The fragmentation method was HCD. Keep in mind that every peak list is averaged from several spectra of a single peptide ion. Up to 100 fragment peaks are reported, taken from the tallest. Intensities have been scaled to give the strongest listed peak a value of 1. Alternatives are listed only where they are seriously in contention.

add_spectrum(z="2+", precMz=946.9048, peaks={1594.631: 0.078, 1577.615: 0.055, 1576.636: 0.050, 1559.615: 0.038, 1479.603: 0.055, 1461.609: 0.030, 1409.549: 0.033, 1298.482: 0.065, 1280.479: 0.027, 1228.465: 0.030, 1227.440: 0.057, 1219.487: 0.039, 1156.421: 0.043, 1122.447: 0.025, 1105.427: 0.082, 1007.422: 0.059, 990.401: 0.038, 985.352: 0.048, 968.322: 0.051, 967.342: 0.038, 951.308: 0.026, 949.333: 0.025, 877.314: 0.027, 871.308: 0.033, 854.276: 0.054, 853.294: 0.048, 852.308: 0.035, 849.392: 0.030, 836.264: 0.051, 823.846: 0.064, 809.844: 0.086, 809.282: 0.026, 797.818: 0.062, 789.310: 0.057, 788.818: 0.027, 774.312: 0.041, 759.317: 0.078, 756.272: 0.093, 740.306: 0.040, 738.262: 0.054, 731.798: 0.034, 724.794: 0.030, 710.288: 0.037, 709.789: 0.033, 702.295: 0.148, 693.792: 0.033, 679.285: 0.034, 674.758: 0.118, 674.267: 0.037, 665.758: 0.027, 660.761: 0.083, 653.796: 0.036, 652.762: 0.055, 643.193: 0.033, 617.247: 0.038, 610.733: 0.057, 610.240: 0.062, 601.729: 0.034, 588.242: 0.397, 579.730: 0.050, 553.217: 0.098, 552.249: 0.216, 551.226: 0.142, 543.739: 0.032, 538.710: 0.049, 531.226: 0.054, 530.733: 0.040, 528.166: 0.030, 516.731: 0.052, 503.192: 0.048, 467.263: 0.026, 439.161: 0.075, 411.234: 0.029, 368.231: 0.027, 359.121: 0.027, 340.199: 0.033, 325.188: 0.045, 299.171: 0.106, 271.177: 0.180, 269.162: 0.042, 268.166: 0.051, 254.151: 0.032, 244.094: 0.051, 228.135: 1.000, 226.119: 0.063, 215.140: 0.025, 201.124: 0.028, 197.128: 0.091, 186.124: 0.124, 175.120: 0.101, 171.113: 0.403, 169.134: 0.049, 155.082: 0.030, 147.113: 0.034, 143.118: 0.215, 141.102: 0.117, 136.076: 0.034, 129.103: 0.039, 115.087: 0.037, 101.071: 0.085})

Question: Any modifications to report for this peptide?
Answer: Yes, record a potassium ion in place of a proton on D19.

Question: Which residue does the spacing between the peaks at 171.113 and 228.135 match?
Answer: The two peaks differ by 57.022; this matches glycine (G), residue mass 57.021.

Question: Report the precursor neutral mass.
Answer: Result 1891.795 Da; calc: (m/z − 1.00728) × 2.

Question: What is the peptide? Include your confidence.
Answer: VAGAPAQAAGNNDLDNELD + a potassium ion in place of a proton (+37.956 Da) (site open) (firm)

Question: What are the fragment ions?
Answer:
mz,ion
528.166,y4
643.193,y5
756.272,y6
871.308,y7
985.352,y8
1156.421,y10
1227.440,y11
1298.482,y12
1594.631,y15
171.113,b2
228.135,b3
299.171,b4
467.263,b6
738.262,y6-H2O
853.294,y7-H2O
854.276,y7-NH3
967.342,y8-H2O
968.322,y8-NH3
1280.479,y12-H2O
1409.549,y13-NH3
1479.603,y14-H2O
1576.636,y15-H2O
1577.615,y15-NH3
143.118,a2
271.177,a4
226.119,int GAP
359.121,int DNE
101.071,immonium Q

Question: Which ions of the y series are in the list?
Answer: y4, y5, y6, y7, y8, y10, y11, y12 and y15.